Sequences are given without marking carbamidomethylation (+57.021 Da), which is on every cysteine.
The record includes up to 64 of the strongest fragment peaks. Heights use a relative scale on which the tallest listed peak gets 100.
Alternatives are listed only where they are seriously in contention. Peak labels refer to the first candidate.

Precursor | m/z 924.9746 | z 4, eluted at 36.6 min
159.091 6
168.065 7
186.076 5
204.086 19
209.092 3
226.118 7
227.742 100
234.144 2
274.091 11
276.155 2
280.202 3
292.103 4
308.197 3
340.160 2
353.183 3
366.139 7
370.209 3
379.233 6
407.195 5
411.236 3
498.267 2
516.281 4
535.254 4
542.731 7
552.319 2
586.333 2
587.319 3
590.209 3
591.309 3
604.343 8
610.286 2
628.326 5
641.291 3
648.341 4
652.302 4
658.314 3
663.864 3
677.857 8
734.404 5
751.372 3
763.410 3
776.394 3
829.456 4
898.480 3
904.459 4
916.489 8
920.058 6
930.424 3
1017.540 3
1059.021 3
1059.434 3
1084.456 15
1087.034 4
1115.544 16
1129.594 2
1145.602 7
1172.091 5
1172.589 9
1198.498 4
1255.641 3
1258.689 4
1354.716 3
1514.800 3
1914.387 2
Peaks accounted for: [(276.155, "y2 +EK"), (407.195, "y3 +M"), (535.254, "y4 +Q"), (648.341, "y5 +L"), (776.394, "y6 +Q"), (904.459, "y7 +Q"), (1017.540, "y8 +L"), (1145.602, "y9 +Q"), (1258.689, "y10 +I"), (1514.800, "y12 +QQ"), (1087.034, "y19^2"), (1115.544, "y20^2 +G"), (1172.091, "y21^2 +L"), (226.118, "b2 +QP"), (604.343, "b6"), (829.456, "b8 +PQ"), (916.489, "b9 +S"), (1255.641, "b13"), (1354.716, "b14 +V"), (209.092, "b2-NH3"), (516.281, "b5-NH3"), (586.333, "b6-H2O"), (587.319, "b6-NH3"), (898.480, "b9-H2O"), (308.197, "int. PPL"), (340.160, "int. PQGG"), (370.209, "int. QQI"), (379.233, "int. PPLA"), (498.267, "int. QQQI"), (1172.589, "y21^2 13C")]
Likeliest peptide: QPPPLAPQSPQGGVLGGGSSNQQQQIQLQQLQMEK
Assignment confidence: 0.99
Lower-ranked matches: n/a
Precursor error: +0.1 ppm
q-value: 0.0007
Precursor neutral mass: 3695.869 Da
Likely also present: TSQQNVSNASEGSTWNPFDDDNFSK [z=3] - y2 234.144, y5 610.286, b6 658.314, b9 930.424, y9 1084.456, y10 1198.498

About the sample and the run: Protease: trypsin. Acquired with HCD fragmentation.